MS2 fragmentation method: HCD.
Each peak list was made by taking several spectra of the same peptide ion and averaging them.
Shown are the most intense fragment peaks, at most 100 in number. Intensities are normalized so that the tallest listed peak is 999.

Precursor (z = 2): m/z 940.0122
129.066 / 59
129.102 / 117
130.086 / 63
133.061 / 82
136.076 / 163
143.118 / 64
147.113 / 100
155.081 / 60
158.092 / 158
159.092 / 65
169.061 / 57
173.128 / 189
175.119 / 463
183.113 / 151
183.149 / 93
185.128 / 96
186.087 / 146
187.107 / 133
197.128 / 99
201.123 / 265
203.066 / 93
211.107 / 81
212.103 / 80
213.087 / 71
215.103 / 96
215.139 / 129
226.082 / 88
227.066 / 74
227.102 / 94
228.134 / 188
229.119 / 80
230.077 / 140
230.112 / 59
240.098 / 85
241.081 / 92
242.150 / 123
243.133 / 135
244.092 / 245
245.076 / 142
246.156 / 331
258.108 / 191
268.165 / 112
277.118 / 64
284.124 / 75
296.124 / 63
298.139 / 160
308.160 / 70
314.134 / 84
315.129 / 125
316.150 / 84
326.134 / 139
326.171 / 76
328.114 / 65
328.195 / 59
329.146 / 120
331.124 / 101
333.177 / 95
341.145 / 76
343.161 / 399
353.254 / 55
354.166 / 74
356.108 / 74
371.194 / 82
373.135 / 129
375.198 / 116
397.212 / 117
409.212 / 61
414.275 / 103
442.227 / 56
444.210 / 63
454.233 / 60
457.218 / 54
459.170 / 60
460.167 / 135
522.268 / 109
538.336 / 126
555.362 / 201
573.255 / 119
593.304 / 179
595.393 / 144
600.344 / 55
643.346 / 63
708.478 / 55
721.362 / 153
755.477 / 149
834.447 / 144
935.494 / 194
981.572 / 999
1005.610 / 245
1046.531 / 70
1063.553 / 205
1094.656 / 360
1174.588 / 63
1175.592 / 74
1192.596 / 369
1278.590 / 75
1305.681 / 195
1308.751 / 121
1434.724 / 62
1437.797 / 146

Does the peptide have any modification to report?
Nope.

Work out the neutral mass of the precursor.
1878.010 Da, calculated as (m/z − 1.00728) × 2.

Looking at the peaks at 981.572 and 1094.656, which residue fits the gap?
The separation is 113.084, consistent with leucine or isoleucine (L/I) at residue mass 113.084.

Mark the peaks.
158.09 y1-NH3+
175.12 y1+
211.11 b2-NH3+
228.13 b2+
268.17 int(PLG)
296.12 int(PES-H2O)
314.13 int(PES)
326.13 b3-NH3+
328.20 y3-NH3+
329.15 int(NDV)
343.16 b3+
442.23 b4+
459.17 int(DVED)
538.34 y5-NH3+
555.36 y5+
755.48 y7+
981.57 y9+
1094.66 y10+
1308.75 y12+
1437.80 y13+

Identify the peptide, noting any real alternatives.
LNDVEDVLPESLPLGIR, probability 99%

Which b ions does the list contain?
b2, b3 and b4.

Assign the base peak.
Peak at m/z 981.572, assigned y9+: the last 9 residues (PESLPLGIR), charge 1+.

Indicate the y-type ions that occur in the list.
y1, y5, y7, y9, y10, y12 and y13.